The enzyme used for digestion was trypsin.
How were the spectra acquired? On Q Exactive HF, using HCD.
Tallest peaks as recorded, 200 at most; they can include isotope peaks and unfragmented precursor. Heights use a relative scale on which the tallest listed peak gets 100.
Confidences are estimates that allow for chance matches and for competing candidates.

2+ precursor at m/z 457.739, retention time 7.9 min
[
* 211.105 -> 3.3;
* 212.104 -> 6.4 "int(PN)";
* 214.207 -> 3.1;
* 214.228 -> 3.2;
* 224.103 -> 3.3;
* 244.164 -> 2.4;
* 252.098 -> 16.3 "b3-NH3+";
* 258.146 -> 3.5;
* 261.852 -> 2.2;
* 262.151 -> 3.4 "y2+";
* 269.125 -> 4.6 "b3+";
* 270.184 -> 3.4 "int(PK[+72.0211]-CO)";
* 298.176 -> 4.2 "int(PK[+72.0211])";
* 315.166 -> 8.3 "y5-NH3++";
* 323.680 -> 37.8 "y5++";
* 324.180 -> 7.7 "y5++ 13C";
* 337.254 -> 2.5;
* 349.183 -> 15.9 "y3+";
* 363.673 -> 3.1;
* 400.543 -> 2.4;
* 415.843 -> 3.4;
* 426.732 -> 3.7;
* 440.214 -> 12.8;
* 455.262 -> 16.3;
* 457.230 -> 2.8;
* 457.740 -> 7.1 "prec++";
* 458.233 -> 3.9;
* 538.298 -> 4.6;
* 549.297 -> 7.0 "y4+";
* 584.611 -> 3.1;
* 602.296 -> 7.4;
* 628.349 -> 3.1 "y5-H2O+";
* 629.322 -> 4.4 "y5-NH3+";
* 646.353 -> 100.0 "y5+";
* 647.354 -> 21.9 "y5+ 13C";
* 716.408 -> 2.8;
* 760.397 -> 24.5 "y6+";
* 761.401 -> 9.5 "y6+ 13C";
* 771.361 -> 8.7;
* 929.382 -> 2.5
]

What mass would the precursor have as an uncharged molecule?
In daltons, 913.463, from (m/z − 1.00728) × 2.

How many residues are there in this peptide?
Number of residues: 8.

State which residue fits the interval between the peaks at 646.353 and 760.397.
The distance between the peaks is 114.044, which fits the residue mass of asparagine (N), 114.043.

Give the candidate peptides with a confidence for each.
GPNPK[+72.0211]SSR - probable